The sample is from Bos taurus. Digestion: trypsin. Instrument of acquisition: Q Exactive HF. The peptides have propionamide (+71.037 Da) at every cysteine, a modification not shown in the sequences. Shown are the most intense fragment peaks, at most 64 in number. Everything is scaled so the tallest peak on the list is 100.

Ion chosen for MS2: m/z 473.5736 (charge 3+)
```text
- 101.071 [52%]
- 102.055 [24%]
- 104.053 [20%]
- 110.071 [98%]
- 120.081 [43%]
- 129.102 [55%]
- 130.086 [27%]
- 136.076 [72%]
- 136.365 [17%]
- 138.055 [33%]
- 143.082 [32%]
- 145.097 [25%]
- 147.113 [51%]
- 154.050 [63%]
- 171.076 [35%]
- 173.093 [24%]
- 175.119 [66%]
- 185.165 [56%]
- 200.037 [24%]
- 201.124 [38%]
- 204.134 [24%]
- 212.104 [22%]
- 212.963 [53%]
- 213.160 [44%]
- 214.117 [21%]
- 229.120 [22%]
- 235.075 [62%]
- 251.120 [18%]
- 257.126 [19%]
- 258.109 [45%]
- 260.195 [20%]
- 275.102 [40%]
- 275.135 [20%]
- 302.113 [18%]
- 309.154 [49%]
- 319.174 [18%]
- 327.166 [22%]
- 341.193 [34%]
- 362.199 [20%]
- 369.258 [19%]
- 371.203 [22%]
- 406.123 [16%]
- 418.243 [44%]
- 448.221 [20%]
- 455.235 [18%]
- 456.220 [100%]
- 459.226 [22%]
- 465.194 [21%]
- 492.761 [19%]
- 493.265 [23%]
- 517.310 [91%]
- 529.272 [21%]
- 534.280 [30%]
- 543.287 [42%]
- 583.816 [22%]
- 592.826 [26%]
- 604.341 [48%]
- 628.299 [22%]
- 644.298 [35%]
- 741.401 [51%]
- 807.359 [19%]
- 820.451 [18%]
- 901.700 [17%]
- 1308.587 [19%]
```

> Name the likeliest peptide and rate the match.
SM[+15.9949]VTSGVHSVVGSR
Match probability: 99%

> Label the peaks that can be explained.
Imm-M (104.053) | Imm-H (110.071) | b2-CH4SO+ (171.076) | y1+ (175.119) | b2+ (235.075) | y3+ (319.174) | y7-H2O++ (362.199) | y7++ (371.203) | y4+ (418.243) | y10++ (492.761) | y10++ iso1 (493.265) | y5+ (517.310) | y11-H2O++ (534.280) | y11++ (543.287) | y12-H2O++ (583.816) | y12++ (592.826) | y6+ (604.341) | y7+ (741.401)

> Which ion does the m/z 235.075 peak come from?
The peak at m/z 235.075 comes from b2+, that is, the first 2 residues (SM), charge 1+.

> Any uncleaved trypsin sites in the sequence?
None.

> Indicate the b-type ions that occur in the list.
b2.